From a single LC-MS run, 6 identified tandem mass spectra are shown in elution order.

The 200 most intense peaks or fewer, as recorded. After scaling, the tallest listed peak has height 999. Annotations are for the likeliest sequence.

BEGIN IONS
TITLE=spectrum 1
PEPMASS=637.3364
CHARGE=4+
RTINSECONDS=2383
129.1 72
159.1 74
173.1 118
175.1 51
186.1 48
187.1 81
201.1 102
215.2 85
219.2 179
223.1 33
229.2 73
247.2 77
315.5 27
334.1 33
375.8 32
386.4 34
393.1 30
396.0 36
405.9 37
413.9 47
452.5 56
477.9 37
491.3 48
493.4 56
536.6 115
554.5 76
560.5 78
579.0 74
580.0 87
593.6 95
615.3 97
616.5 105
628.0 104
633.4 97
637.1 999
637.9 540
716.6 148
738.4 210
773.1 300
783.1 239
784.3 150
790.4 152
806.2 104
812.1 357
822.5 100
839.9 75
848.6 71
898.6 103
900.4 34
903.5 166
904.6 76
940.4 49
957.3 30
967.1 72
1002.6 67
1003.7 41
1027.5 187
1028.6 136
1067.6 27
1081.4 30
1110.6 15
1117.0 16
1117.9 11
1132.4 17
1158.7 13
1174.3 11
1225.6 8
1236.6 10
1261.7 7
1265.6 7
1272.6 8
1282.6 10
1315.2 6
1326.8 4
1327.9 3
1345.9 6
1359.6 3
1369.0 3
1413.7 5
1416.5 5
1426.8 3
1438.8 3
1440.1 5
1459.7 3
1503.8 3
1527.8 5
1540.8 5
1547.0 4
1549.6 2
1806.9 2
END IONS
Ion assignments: y1-H2O at 129.1, a2 at 173.1, b2 at 201.1, y4^2 at 223.1, b4 at 386.4, y8^2 at 452.5, b14^2 at 716.6, b15^2 at 773.1, y22^3 at 783.1, y7 at 790.4, y23^3 at 812.1, b16^2 at 822.5, y17^2 at 898.6, y8 at 903.5, y8 isotope at 904.6, y18^2 at 967.1, y9 at 1002.6, y9 isotope at 1003.7, b10-NH3 at 1027.5, b10-NH3 isotope at 1028.6, y20^2 at 1081.4, y21^2 at 1117.0
Suggested sequence: LSNADIHGVHSENGLVLSEELGKK - 99%
Chemical formula: C109H180N32O38; Monoisotopic mass: 2545.3136 Da; Bond coverage: 11 of 23

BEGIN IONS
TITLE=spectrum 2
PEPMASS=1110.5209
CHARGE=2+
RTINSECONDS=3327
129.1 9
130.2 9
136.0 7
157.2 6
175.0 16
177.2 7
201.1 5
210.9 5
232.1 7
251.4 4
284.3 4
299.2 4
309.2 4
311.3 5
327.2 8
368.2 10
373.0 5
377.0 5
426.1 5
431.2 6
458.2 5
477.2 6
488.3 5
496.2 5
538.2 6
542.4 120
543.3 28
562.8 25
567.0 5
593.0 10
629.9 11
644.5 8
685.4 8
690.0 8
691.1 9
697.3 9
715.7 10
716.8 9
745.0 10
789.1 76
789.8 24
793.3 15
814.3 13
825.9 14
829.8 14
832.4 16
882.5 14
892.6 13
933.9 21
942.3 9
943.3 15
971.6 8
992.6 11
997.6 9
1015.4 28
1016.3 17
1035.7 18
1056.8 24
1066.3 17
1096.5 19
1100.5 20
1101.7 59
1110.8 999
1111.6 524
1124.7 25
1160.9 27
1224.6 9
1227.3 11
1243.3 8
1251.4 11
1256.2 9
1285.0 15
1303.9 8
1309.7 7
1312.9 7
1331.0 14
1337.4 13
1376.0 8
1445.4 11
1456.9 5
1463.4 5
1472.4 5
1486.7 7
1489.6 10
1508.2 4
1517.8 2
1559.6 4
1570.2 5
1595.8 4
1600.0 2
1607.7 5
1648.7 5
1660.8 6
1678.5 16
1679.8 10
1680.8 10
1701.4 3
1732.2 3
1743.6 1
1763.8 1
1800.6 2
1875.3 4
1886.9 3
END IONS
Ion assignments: Imm-Y at 136.0, y1-H2O at 157.2, y1 at 175.0, b3-H2O at 327.2, b4 at 458.2, y5 at 542.4, y5 isotope at 543.3, y11^2 at 562.8, b6 at 644.5, y15^2 at 789.1, b10 at 1096.5, prec-H2O^2 at 1101.7, y11 at 1124.7, b12 at 1224.6, b16-H2O at 1660.8
Suggested sequence: WASLADSYSDAGLPEDGPGRR - 90%
Chemical formula: C95H142N28O34; Monoisotopic mass: 2219.0243 Da; Bond coverage: 6 of 20

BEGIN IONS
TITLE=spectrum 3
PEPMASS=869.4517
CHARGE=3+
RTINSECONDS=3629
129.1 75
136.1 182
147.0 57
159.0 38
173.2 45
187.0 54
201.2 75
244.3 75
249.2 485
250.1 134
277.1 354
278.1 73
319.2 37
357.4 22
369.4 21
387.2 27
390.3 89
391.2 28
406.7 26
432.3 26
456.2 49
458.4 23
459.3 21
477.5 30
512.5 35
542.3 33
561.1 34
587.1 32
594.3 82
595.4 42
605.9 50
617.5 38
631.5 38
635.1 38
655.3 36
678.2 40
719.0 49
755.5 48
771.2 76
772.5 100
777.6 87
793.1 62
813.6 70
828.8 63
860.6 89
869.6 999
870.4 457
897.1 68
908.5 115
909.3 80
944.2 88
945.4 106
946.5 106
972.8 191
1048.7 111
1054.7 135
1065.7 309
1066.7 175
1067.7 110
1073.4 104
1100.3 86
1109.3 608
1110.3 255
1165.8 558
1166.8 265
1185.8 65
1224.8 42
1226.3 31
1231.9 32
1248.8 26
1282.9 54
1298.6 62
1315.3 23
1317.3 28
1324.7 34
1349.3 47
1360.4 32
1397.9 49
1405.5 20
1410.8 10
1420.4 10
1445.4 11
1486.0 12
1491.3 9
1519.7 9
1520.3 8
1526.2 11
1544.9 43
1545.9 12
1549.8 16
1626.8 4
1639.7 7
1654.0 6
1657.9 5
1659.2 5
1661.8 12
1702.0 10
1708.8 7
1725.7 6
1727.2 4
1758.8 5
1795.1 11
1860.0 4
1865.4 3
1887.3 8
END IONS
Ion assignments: y1-H2O at 129.1, Imm-Y at 136.1, y1 at 147.0, a2 at 249.2, b2 at 277.1, y3 at 319.2, b3 at 390.3, b3 isotope at 391.2, y4 at 456.2, b4 at 477.5, y16^3 at 587.1, y23^3 at 777.6, y17^2 at 908.5, y18^2 at 944.2, y19^2 at 972.8, y21^2 at 1065.7, y22-H2O^2 at 1100.3, y22^2 at 1109.3, y23^2 at 1165.8, y11 at 1185.8, y12 at 1298.6, y13 at 1397.9, y14 at 1544.9, y14 isotope at 1545.9, y15 at 1657.9
Suggested sequence: YILSGEGAGTIFVIDDKSGNIHATK - 99%
Chemical formula: C116H184N30O38; Monoisotopic mass: 2605.3388 Da; Bond coverage: 15 of 24

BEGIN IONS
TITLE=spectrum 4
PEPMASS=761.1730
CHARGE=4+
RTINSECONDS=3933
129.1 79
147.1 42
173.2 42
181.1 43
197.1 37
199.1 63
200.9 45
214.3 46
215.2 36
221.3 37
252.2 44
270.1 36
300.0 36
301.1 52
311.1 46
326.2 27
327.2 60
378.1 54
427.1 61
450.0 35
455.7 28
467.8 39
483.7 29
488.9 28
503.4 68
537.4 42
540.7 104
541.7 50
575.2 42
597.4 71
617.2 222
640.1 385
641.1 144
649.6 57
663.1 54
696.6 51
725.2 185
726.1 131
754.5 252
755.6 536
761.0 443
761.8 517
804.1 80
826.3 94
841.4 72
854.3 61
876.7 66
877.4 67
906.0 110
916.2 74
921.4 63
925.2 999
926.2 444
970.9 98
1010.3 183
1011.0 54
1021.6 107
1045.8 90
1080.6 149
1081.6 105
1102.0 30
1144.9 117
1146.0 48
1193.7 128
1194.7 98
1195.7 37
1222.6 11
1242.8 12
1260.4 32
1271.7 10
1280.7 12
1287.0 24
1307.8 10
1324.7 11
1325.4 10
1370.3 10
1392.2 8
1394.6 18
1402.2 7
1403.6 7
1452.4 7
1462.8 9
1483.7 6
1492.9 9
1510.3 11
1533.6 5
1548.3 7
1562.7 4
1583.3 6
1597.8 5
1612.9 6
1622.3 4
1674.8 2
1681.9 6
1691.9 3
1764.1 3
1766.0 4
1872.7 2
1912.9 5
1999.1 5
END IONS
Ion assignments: a1 at 129.1, b12^2 at 540.7, b13^2 at 597.4, y19^3 at 617.2, y13^2 at 640.1, y15^2 or y23-H2O^3 at 725.2, b8 at 754.5, y7-NH3 at 755.6, y17^2 or b18^2 at 826.3, y18^2 at 876.7, y19-H2O^2 at 916.2, y19^2 at 925.2, y21^2 at 1010.3, y22^2 at 1045.8, b12 at 1080.6, b12 isotope at 1081.6, y24^2 at 1144.9, b13 at 1193.7, b13 isotope at 1194.7, b16 at 1462.8
Suggested sequence: RPASTAGLPTAGLPTAMGLPSGAPPGVATIRR - 90%
Chemical formula: C132H225N41O39S; Monoisotopic mass: 3040.6604 Da; Bond coverage: 8 of 31

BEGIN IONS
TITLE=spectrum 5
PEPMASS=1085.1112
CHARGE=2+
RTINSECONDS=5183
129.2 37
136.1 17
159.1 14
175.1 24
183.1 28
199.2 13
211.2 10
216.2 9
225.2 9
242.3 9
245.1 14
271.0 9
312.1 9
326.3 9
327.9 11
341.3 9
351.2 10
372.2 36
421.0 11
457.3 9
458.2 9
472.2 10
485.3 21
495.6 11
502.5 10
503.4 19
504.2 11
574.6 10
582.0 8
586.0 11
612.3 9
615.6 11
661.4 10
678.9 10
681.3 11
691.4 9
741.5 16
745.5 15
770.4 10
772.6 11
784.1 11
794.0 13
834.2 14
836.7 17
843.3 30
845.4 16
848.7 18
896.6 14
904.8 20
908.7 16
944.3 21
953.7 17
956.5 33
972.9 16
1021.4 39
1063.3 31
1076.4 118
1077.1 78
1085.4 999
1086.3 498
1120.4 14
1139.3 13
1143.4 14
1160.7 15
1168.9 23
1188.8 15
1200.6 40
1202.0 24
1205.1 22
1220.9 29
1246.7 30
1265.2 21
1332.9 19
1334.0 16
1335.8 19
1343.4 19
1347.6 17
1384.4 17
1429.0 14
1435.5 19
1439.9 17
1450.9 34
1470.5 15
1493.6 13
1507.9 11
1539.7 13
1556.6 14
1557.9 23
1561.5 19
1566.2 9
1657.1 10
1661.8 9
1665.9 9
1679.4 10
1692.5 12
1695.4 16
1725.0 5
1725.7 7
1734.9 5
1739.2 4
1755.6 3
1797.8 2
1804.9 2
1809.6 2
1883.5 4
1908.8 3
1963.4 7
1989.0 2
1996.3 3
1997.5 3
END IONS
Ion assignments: y1 at 175.1, y2-NH3 at 271.0, b3 at 372.2, a4 at 457.3, b4 at 485.3, y4 at 503.4, b6 at 741.5, y6 at 745.5, prec-H2O^2 at 1076.4, y10 at 1200.6
Suggested sequence: EELLKQLDDLKVELSQLR - 99%
Chemical formula: C95H165N25O32; Monoisotopic mass: 2168.2052 Da; Bond coverage: 7 of 17

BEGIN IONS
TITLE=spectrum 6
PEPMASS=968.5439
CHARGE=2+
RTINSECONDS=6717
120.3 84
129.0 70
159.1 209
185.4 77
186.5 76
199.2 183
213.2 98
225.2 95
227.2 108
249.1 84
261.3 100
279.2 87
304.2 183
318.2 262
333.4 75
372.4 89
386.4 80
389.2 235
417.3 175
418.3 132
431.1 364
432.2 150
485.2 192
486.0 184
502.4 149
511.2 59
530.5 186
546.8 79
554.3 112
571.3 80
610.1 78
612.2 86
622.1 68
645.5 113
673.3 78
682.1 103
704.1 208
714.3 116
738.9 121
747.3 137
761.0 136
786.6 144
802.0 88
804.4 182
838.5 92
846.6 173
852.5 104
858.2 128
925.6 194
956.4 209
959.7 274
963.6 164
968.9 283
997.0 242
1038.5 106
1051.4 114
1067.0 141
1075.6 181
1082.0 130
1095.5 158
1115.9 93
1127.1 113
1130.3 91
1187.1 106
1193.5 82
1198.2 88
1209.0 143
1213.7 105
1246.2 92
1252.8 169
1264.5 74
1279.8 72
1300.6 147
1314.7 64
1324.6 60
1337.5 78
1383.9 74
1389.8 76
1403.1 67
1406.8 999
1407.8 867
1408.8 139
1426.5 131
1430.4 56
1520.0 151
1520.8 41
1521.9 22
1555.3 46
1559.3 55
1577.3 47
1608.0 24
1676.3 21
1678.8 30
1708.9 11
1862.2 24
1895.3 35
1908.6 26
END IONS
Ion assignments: Imm-F at 120.3, b3 at 304.2, y3-NH3 at 318.2, b4 at 417.3, a5 at 502.4, b5 at 530.5, y11^2 at 612.2, y13^2 at 704.1, y8 at 925.6, prec-H2O^2 at 959.7, y9 at 1038.5, y13-NH3 at 1389.8, y13 at 1406.8, y13 isotope at 1407.8, y14 at 1520.0, y14 isotope at 1520.8
Suggested sequence: VGFLLPSAIINEISFSTK - 90%
Chemical formula: C91H146N20O26; Monoisotopic mass: 1935.0717 Da; Bond coverage: 6 of 17

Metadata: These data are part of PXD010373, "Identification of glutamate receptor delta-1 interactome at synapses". Biological source: Mus musculus. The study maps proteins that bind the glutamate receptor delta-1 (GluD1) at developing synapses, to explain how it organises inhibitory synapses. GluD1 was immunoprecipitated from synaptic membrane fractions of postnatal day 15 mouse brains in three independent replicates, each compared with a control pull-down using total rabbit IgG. Recorded for this sample: strain: Swiss; material: brain synaptic membrane fraction; time: postnatal day 15; extract: immunoprecipitation, on-bead tryptic digest. Proteins were proteolysed with trypsin. Instrument: Orbitrap Fusion Lumos, HCD. Fragment masses are of low resolution, good to about 0.5 m/z.